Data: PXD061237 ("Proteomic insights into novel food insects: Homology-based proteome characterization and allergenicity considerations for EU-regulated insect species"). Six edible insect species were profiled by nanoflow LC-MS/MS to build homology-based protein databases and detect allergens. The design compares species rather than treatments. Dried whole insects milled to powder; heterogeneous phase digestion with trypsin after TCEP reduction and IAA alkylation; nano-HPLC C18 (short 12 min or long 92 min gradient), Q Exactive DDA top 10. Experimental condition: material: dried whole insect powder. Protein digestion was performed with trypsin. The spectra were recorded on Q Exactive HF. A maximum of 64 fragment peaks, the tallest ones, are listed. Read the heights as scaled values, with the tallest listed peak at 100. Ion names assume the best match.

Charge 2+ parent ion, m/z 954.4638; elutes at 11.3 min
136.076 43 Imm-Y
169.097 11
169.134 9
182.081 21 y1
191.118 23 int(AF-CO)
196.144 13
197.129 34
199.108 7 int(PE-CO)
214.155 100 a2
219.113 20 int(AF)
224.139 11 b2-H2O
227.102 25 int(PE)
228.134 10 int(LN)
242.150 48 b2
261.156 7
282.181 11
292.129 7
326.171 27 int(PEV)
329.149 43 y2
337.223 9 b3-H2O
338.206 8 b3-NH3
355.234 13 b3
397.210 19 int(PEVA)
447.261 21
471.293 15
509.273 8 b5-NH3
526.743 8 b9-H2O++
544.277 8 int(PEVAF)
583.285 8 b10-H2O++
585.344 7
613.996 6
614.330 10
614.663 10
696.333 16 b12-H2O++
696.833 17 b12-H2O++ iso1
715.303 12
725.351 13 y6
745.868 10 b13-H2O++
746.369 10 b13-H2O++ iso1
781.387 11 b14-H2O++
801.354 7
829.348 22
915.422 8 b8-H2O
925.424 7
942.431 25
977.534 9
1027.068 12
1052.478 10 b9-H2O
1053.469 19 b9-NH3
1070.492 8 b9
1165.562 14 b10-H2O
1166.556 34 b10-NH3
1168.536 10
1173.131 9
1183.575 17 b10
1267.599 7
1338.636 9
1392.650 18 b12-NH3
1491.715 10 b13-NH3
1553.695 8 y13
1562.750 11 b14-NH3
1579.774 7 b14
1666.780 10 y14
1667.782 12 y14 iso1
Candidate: QILNGEYDHLPEVAFY
Reliability: 90%
Elemental formula: C89H126N20O27; Calculated mass: 1906.9101 Da; Explained intensity: 71%